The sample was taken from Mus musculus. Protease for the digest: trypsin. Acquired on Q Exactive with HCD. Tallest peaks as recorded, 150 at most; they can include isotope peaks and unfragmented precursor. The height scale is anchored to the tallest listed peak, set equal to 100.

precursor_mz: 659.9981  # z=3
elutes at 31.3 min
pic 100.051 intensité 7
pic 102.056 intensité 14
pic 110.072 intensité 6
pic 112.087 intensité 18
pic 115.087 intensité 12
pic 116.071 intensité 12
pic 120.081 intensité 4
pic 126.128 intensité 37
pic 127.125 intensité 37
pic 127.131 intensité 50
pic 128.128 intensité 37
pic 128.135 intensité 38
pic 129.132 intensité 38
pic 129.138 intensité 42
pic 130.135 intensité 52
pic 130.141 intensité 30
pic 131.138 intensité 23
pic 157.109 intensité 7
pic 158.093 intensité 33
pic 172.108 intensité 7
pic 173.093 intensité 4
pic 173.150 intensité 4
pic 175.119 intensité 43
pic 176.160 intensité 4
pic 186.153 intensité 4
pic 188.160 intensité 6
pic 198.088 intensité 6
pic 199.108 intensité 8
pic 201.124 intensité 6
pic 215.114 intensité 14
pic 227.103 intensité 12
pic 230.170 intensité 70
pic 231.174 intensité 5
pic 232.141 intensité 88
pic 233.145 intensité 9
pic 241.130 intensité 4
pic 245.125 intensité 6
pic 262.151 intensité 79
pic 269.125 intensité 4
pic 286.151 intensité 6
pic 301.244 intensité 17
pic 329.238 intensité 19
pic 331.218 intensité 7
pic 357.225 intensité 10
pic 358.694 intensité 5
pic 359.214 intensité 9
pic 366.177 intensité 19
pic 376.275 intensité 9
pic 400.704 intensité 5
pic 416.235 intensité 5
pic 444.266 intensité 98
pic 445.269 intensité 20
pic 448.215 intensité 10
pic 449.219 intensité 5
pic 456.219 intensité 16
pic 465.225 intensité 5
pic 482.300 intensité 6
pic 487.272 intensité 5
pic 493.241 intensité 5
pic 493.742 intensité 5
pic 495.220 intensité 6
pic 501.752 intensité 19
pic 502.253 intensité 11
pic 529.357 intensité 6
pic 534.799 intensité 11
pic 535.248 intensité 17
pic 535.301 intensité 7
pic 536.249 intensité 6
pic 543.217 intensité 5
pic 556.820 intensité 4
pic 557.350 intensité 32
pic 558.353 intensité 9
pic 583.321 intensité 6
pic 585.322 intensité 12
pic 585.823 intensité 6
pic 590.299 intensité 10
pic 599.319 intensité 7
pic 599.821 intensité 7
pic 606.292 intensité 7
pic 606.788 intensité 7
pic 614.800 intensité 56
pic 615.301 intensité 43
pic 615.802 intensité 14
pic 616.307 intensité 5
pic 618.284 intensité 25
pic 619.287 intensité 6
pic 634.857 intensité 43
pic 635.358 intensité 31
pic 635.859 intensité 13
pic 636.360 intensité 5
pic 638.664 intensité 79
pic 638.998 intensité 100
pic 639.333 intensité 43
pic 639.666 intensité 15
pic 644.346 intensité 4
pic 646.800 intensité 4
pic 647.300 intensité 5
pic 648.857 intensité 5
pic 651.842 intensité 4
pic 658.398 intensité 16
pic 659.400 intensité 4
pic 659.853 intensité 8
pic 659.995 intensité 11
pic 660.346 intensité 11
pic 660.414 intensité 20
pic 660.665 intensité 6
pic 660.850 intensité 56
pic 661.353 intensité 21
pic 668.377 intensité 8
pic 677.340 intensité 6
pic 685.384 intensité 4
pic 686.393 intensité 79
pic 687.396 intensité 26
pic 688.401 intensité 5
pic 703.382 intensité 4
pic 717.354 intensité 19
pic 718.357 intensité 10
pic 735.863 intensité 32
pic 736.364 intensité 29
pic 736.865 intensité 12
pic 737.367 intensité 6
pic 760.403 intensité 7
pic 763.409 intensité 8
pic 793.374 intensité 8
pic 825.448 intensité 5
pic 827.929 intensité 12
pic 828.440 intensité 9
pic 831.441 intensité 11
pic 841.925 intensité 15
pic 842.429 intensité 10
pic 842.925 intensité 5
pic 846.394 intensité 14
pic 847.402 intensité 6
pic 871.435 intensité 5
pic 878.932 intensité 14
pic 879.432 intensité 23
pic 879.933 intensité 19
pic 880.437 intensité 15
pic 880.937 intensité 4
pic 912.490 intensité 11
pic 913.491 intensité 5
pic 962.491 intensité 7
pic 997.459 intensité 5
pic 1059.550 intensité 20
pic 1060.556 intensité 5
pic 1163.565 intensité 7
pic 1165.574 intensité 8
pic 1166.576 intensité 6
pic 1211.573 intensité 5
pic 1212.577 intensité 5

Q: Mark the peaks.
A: 175.119 y1 +R, 232.141 y2 +G, 448.215 y4 +SE, 535.248 y5 +S, 646.800 y11(2+), 329.238 b1 +[+229.1629]-V, 444.266 b2 +D, 557.350 b3 +L, 686.393 b4 +E, 912.490 b6 +PE, 534.799 b7(2+) +R, 599.319 b8(2+) +E, 648.857 b9(2+) +V, 157.109 y1-H2O, 158.093 y1-NH3, 215.114 y2-NH3, 618.284 y6-CH4SO, 717.354 y7-CH4SO, 846.394 y8-CH4SO, 614.800 y11-CH4SO(2+), 668.377 b4-H2O, 301.244 a1, 529.357 a3, 658.398 a4, 638.664 prec-CH4SO(3+), 659.995 prec(3+), 102.056 E immonium, 112.087 R-NH3 immonium, 230.170 intact tag, 126.128 reporter ion, 127.125 reporter ion, 127.131 reporter ion, 128.128 reporter ion, 128.135 reporter ion, 129.132 reporter ion, 129.138 reporter ion, 130.135 reporter ion, 130.141 reporter ion, 131.138 reporter ion, 231.174 intact tag 13C, 233.145 y2 13C, 445.269 b2 13C, 449.219 y4 13C, 535.301 b7(2+) 13C, 536.249 y5 13C, 558.353 b3 13C, 599.821 b8(2+) 13C, 615.301 y11-CH4SO(2+) 13C, 615.802 y11-CH4SO(2+) 13C2, 616.307 y11-CH4SO(2+) 13C3, 619.287 y6-CH4SO 13C, 638.998 prec-CH4SO(3+) 13C, 639.333 prec-CH4SO(3+) 13C2, 639.666 prec-CH4SO(3+) 13C3, 647.300 y11(2+) 13C, 659.400 a4 13C, 687.396 b4 13C, 688.401 b4 13C2, 718.357 y7-CH4SO 13C, 847.402 y8-CH4SO 13C, 913.491 b6 13C

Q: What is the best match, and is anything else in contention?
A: [+229.1629]-VDLEPEREVM[+15.9949]SSEGR
P(correct): 99%
Other contenders: none close
Likely co-fragmented peptide: [+229.1629]-EGSSIGAIDSR, charge 2, m/z 660.85; its peaks: 262.151 y2, 416.235 b2, 590.299 b4, 703.382 b5, 760.403 b6, 831.441 b7, 962.491 y10, 1059.550 b9